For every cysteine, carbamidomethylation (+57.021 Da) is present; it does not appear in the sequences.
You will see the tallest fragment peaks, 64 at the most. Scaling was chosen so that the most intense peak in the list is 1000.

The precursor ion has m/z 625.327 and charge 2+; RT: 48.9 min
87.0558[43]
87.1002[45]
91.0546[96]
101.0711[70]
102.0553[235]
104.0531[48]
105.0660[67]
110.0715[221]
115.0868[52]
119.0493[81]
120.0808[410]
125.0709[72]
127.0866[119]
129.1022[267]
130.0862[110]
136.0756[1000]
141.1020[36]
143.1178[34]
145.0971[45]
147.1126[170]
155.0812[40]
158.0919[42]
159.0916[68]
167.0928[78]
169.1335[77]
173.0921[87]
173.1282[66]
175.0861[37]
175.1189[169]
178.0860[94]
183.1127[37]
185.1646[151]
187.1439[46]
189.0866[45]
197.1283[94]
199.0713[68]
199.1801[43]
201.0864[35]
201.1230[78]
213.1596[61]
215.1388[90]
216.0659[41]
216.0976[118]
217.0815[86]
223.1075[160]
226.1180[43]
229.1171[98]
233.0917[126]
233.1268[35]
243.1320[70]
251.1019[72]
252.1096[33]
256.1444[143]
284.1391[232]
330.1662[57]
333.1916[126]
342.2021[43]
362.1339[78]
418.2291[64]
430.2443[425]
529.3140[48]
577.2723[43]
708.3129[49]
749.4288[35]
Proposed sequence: YSELVEVPWK - confident, 99%
Share of listed intensity explained: 43% | Cleavages seen: 5 of 9 | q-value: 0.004 | Residues whose order the peaks leave open: Y1-S2, E3-E6
Peak assignments: Imm-Y = 136.0756, y3 = 430.2443, y1-H2O = 129.1022, Imm-E = 102.0553, y1 = 147.1126, a2 = 223.1075, b2-H2O = 233.0917, y2 = 333.1916, y1-NH3 = 130.0862, b3-H2O = 362.1339, b2 = 251.1019, Imm-W = 159.0916, int SEL = 330.1662, y4 = 529.3140, int ELV = 342.2021

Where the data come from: Enzymatic digestion was performed using trypsin. Ion dissociation was performed by HCD.